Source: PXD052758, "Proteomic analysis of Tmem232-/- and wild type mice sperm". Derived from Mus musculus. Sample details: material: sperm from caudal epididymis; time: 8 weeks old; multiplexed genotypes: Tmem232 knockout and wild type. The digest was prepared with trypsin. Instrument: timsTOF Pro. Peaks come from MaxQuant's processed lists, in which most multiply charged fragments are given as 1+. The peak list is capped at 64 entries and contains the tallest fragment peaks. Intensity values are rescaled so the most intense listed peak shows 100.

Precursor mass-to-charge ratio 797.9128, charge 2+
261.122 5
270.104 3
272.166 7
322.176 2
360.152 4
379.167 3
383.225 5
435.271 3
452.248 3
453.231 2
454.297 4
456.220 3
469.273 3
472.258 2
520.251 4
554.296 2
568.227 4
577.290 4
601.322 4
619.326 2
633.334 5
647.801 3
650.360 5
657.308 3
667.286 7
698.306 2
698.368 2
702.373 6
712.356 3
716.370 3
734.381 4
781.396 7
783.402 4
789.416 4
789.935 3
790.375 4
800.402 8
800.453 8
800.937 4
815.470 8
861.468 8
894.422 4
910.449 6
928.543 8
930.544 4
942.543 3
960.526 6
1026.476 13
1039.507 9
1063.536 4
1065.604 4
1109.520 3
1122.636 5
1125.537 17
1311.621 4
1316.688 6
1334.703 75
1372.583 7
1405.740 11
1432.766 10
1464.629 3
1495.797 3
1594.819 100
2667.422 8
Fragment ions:
601.322 → y5
702.373 → y6 +T
815.470 → y7 +I
928.543 → y8 +L
1065.604 → y9 +H
1122.636 → y10 +G
619.326 → y11(2+) +D
1334.703 → y12 +P
1405.740 → y13 +A
261.122 → b2 +(+26.02)-YA
667.286 → b6
554.296 → b10(2+)
1316.688 → y12-18
789.416 → precursor-17(2+)
1594.819 → precursor
520.251 → int. PDGHL
633.334 → int. PDGHLI
Call: (+26.02)-YAPDGHLITLSEPR (probable, 85%)
Mods: an acetaldehyde adduct on the N-terminus
Error: -2.5 ppm
Matched intensity: 53%
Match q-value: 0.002
Precursor neutral mass: 1593.811 Da
Residues the ladder does not order: S11-R14